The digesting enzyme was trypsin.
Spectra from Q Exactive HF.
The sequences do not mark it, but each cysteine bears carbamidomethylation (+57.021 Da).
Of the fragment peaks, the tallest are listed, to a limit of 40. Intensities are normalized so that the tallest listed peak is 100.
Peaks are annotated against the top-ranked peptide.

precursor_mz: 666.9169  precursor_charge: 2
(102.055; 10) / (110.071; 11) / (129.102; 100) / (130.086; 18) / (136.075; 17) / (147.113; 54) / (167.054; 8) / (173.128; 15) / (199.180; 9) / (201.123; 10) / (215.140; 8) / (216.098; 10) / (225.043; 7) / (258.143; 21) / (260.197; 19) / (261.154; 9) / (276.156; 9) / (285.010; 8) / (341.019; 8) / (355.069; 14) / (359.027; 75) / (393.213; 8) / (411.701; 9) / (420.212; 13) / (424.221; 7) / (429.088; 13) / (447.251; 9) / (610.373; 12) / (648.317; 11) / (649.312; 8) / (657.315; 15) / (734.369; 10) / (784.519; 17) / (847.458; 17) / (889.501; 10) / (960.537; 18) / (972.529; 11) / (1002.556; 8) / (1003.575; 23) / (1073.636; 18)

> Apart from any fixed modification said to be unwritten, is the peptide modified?
None.

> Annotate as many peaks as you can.
y1	147.11
y2	260.20
y7	784.52
y11²⁺	610.37
b2	201.12
b3	258.14
b7	734.37
b8	847.46
b9	960.54
b10	1073.64
y1-H2O	129.10
y1-NH3	130.09
a2	173.13
imm Y	136.08

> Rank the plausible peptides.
{"LSGYKGQLILIK": "high"}

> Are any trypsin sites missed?
Yes, 1; the enzyme did not cut after K5.

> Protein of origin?
Ribosomal RNA small subunit methyltransferase H (mraW, A0ABM5LVV4), residues 65 to 76.

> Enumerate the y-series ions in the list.
y1, y2, y7 and y11.